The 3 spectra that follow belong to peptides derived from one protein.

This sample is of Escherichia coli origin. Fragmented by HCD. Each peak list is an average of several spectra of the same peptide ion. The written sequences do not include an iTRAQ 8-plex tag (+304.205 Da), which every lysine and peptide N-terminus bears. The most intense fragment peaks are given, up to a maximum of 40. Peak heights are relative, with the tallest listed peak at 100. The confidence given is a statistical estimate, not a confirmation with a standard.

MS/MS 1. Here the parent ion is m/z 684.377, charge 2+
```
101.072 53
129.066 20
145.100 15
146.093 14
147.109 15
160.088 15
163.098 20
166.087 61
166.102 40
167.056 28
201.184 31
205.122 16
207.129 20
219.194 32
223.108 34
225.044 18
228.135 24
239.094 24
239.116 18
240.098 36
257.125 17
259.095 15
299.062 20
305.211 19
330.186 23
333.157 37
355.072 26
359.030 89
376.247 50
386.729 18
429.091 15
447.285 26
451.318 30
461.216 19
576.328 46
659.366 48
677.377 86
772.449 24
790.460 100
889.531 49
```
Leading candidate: AAETLVQQGF (prob. 0.99)
Labelled peaks:
```
101.072 53 [imm Q]
129.066 20 [?]
145.100 15 [?]
146.093 14 [?]
147.109 15 [?]
160.088 15 [?]
163.098 20 [?]
166.087 61 [y1]
166.102 40 [?]
167.056 28 [?]
201.184 31 [?]
205.122 16 [?]
207.129 20 [?]
219.194 32 [?]
223.108 34 [y2]
225.044 18 [?]
228.135 24 [internal-VQ]
239.094 24 [?]
239.116 18 [?]
240.098 36 [?]
257.125 17 [internal-QQ]
259.095 15 [?]
299.062 20 [?]
305.211 19 [cleaved tag]
330.186 23 [?]
333.157 37 [y3-H2O]
355.072 26 [?]
359.030 89 [?]
376.247 50 [b1]
386.729 18 [?]
429.091 15 [?]
447.285 26 [b2]
451.318 30 [?]
461.216 19 [y4-H2O]
576.328 46 [b3]
659.366 48 [b4-H2O]
677.377 86 [b4]
772.449 24 [b5-H2O]
790.460 100 [b5]
889.531 49 [b6]
```

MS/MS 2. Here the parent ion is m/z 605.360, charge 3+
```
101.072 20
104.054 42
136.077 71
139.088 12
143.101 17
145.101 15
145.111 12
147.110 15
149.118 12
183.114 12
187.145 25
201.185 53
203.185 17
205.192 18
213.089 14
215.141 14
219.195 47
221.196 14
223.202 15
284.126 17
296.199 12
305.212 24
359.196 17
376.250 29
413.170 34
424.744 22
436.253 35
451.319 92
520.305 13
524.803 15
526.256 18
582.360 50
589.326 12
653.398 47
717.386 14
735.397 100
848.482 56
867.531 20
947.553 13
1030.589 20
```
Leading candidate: ASGSQLVTLAMK (prob. 0.99)
Labelled peaks:
```
101.072 20 [imm Q]
104.054 42 [imm M]
136.077 71 [?]
139.088 12 [?]
143.101 17 [?]
145.101 15 [?]
145.111 12 [?]
147.110 15 [?]
149.118 12 [?]
183.114 12 [?]
187.145 25 [internal-TL-CO]
201.185 53 [?]
203.185 17 [?]
205.192 18 [?]
213.089 14 [?]
215.141 14 [internal-TL]
219.195 47 [?]
221.196 14 [?]
223.202 15 [?]
284.126 17 [?]
296.199 12 [?]
305.212 24 [cleaved tag]
359.196 17 [?]
376.250 29 [b1]
413.170 34 [?]
424.744 22 [?]
436.253 35 [?]
451.319 92 [y1]
520.305 13 [b3]
524.803 15 [?]
526.256 18 [?]
582.360 50 [y2]
589.326 12 [b4-H2O]
653.398 47 [y3]
717.386 14 [b5-H2O]
735.397 100 [b5]
848.482 56 [b6]
867.531 20 [y5]
947.553 13 [b7]
1030.589 20 [b8-H2O]
```

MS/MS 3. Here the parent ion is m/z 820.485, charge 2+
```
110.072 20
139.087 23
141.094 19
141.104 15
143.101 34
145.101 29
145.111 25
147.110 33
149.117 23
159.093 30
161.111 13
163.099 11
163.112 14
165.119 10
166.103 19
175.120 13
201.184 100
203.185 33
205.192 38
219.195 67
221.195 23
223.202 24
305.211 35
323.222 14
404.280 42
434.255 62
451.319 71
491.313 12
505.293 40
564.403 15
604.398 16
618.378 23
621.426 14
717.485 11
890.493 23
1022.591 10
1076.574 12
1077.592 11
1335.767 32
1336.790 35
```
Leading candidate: EALGTNWLK (prob. 0.99)
Labelled peaks:
```
110.072 20 [?]
139.087 23 [?]
141.094 19 [?]
141.104 15 [?]
143.101 34 [?]
145.101 29 [?]
145.111 25 [?]
147.110 33 [?]
149.117 23 [?]
159.093 30 [imm W]
161.111 13 [?]
163.099 11 [?]
163.112 14 [?]
165.119 10 [?]
166.103 19 [?]
175.120 13 [?]
201.184 100 [?]
203.185 33 [?]
205.192 38 [?]
219.195 67 [?]
221.195 23 [?]
223.202 24 [?]
305.211 35 [cleaved tag]
323.222 14 [?]
404.280 42 [?]
434.255 62 [b1]
451.319 71 [y1]
491.313 12 [?]
505.293 40 [b2]
564.403 15 [y2]
604.398 16 [?]
618.378 23 [b3]
621.426 14 [?]
717.485 11 [?]
890.493 23 [b6]
1022.591 10 [y6]
1076.574 12 [b7]
1077.592 11 [b7 M+1]
1335.767 32 [?]
1336.790 35 [?]
```

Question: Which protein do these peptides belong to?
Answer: Thiazole synthase (thiG, P30139).

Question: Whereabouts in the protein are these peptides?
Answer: ASGSQLVTLAMK (32-43), EALGTNWLK (87-95), AAETLVQQGF (115-124).

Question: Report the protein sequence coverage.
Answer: The sequence coverage is 31 of 256 residues, equal to 12%.